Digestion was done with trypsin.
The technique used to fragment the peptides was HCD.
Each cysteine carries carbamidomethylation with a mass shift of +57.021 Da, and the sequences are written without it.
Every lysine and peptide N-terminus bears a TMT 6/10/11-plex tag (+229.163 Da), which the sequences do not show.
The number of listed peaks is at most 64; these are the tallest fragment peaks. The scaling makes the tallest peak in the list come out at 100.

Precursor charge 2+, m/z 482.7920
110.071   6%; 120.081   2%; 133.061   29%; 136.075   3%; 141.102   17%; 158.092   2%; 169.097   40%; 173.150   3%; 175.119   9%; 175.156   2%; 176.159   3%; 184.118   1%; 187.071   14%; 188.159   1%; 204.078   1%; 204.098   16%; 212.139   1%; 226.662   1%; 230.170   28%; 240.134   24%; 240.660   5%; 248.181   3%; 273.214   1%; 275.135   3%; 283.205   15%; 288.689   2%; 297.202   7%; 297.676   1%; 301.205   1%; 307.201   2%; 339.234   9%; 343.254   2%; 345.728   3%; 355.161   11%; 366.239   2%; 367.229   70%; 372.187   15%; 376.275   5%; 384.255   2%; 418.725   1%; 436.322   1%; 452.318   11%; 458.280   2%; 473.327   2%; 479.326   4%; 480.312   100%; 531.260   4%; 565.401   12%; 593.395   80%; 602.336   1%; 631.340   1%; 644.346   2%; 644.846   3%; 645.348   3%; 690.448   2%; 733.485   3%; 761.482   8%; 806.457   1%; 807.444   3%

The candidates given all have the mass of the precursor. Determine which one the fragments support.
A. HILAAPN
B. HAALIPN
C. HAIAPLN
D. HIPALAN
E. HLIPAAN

Which one? E, HLIPAAN. The number of matched b and y ions is 5 for A, 2 for B, 2 for C, 5 for D and 10 for E.

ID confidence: secure
Matched peaks: y1 (133.061) | y2 (204.098) | y3 (275.135) | y4 (372.187) | b1 (367.229) | b2 (480.312) | b3 (593.395) | b4 (690.448) | b4++ (345.728) | b5 (761.482) | y2-NH3 (187.071) | y4-NH3 (355.161) | a1 (339.234) | a2 (452.318) | a3 (565.401) | int. PA-CO (141.102) | int. PA (169.097) | int. PAA (240.134) | immonium H (110.071) | intact tag (230.170)